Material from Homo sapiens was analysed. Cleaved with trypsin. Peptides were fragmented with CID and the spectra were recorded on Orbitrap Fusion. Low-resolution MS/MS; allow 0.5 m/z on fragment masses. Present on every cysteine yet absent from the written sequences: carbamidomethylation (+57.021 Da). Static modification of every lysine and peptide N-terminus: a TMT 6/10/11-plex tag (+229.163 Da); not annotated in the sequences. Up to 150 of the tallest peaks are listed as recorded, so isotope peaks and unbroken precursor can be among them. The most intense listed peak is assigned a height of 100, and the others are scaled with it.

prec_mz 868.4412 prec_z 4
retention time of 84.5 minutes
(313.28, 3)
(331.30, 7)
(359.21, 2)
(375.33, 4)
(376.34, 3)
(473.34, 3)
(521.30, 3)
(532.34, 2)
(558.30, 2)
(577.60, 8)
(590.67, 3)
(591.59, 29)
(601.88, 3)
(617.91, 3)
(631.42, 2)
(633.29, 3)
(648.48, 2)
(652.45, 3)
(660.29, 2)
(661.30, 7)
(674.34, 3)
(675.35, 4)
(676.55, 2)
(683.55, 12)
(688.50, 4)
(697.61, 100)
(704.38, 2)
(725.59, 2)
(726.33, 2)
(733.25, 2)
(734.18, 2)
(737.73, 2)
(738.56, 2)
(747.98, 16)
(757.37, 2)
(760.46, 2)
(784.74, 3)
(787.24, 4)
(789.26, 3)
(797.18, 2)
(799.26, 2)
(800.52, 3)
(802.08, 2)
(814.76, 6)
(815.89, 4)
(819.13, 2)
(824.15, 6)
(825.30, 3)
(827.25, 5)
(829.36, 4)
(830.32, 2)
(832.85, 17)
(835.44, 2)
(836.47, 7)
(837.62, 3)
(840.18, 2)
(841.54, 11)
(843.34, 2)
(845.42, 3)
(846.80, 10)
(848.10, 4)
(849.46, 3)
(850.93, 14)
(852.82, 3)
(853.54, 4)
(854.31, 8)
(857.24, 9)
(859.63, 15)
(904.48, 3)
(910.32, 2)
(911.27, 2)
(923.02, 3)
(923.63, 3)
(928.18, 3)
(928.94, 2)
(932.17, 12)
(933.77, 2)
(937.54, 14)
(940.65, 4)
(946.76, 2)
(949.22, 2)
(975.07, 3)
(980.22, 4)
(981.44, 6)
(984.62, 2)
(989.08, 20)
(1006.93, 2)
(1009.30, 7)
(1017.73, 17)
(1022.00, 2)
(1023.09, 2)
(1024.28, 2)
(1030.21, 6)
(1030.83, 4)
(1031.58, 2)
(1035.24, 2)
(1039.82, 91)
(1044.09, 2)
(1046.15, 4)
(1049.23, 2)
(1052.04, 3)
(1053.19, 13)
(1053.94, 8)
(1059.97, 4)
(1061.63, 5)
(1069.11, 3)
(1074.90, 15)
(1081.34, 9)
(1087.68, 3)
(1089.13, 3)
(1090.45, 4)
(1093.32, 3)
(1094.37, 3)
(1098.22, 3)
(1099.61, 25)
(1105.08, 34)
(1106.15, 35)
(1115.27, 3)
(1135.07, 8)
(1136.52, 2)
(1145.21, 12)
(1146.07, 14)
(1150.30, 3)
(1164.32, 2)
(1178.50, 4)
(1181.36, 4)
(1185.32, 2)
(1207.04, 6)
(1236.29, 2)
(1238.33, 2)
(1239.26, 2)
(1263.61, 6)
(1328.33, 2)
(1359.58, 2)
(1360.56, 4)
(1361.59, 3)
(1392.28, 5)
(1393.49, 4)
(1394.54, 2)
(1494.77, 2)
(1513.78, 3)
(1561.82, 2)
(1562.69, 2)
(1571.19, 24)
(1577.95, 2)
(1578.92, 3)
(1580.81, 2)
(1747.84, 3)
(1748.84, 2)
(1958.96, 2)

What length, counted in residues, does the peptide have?
26 residues.

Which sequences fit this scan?
SQSEYKPDTPQSGLEYSGIQELEDRR
Match probability: 99%

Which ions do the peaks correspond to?
y(2) = 331.30, b(3) = 532.34, b(6)^2 = 591.59, b(4) = 661.30, y(11)^2 = 683.55, b(8)^2 = 697.61, b(9)^2 or y(12)^2 = 747.98, y(14)^2 = 832.85, y(22)^3 = 937.54, y(16)^2 = 940.65, y(17)^2 or b(14)^2 = 989.08, y(18)^2 = 1039.82, b(15)^2 = 1053.94, b(25)^3 = 1099.61, b(16)^2 = 1135.07, b(24)^2 = 1571.19

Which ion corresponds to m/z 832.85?
The annotation at m/z 832.85 is y(14)^2, which stands for the last 14 residues (GLEYSGIQELEDRR), charge 2+.